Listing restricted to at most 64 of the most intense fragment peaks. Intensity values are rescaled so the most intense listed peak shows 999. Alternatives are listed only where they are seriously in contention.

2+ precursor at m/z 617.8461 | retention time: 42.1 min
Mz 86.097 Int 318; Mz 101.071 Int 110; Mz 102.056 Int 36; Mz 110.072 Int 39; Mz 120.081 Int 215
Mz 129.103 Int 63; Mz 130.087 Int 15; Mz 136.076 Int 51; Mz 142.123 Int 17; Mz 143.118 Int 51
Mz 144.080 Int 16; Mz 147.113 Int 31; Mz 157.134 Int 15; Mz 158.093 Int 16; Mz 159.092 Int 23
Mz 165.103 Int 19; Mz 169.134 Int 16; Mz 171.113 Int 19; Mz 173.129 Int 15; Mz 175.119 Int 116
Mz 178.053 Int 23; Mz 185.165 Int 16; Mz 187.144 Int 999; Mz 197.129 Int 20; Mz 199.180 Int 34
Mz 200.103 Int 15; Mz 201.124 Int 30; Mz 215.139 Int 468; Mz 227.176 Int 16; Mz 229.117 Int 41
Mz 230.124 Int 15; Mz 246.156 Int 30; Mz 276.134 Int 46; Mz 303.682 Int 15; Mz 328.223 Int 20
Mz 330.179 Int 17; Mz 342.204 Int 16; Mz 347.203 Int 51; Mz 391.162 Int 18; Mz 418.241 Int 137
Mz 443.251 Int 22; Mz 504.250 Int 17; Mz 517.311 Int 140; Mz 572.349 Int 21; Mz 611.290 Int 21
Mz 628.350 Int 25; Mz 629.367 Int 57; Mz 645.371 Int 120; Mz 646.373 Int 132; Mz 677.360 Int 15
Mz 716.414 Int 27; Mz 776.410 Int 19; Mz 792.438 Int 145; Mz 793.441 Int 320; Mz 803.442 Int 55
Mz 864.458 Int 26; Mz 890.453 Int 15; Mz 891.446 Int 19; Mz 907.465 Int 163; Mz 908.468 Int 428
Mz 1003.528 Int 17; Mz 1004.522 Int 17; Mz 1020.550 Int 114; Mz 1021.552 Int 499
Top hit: TLLDFQVATAR (0.99)
Modified residues: none; Calculated monoisotopic mass: 1233.6717 Da; Mass error: +4.8 ppm; Bond coverage: 9 of 10
Identified fragments: 175.119 = y1+ +R, 246.156 = y2+ +A, 347.203 = y3+ +T, 418.241 = y4+ +A, 517.311 = y5+ +V, 645.371 = y6+ +Q, 792.438 = y7+ +F, 907.465 = y8+ +D, 1020.550 = y9+ +L, 215.139 = b2+ +TL, 328.223 = b3+ +L, 443.251 = b4+ +D, 158.093 = y1-NH3+, 330.179 = y3-NH3+, 1003.528 = y9-NH3+, 197.129 = b2-H2O+, 187.144 = a2+, 143.118 = internal VA-CO, 171.113 = internal VA, 199.180 = internal LL-CO, 201.124 = internal LD-CO, 227.176 = internal LL, 229.117 = internal LD, 276.134 = internal FQ, 342.204 = internal LLD, 391.162 = internal DFQ, 504.250 = internal LDFQ, 86.097 = imm L/I, 101.071 = imm Q, 120.081 = imm F

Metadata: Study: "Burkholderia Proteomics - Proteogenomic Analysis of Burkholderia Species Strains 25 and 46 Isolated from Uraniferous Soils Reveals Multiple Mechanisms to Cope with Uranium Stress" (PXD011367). Sample source (organism): Burkholderia sp. H5.7(2011). Recorded for this sample: strain: SRS-46; genome: SAMN08567954; material: cells; treatment: uranyl nitrate; dose: 1000 µM uranium; time: 1 day; medium: 4 M medium with 0.04% yeast extract. Digested with trypsin. The experiment used Q Exactive as its mass spectrometer.